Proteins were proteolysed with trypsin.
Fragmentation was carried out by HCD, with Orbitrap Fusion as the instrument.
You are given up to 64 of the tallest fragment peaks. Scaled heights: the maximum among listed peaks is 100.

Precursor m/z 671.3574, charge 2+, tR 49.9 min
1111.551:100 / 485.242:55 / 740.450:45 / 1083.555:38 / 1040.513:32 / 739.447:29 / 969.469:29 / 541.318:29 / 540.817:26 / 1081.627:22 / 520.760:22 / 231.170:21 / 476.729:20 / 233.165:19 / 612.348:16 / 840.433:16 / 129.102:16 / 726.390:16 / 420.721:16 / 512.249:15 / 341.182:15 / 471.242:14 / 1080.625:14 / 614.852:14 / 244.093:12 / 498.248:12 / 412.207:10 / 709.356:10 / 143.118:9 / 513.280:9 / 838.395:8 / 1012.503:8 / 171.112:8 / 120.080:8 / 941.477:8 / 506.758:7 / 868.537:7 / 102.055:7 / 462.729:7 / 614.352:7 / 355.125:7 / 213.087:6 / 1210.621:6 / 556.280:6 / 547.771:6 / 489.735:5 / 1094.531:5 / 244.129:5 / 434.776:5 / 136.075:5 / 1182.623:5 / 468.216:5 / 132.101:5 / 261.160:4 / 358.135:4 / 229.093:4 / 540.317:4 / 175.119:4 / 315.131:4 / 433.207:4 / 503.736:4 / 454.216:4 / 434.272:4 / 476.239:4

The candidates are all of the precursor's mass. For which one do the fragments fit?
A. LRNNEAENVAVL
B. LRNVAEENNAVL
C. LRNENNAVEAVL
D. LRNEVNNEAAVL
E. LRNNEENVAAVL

LRNEVNNEAAVL, listed as D.

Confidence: confident
Ion assignments:
* 132.101 = y1
* 231.170 = y2
* 513.280 = b4
* 612.348 = b5
* 726.390 = b6
* 840.433 = b7
* 420.721 = b7++
* 969.469 = b8
* 485.242 = b8++
* 1040.513 = b9
* 520.760 = b9++
* 1111.551 = b10
* 556.280 = b10++
* 1210.621 = b11
* 412.207 = b7-NH3++
* 476.239 = b8-H2O++
* 476.729 = b8-NH3++
* 512.249 = b9-NH3++
* 1094.531 = b10-NH3
* 547.771 = b10-NH3++
* 941.477 = a8
* 1083.555 = a10
* 1182.623 = a11
* 143.118 = int AV-CO
* 171.112 = int AV
* 229.093 = int NN
* 244.093 = int NE
* 315.131 = int NEA
* 358.135 = int NNE
* 102.055 = imm. E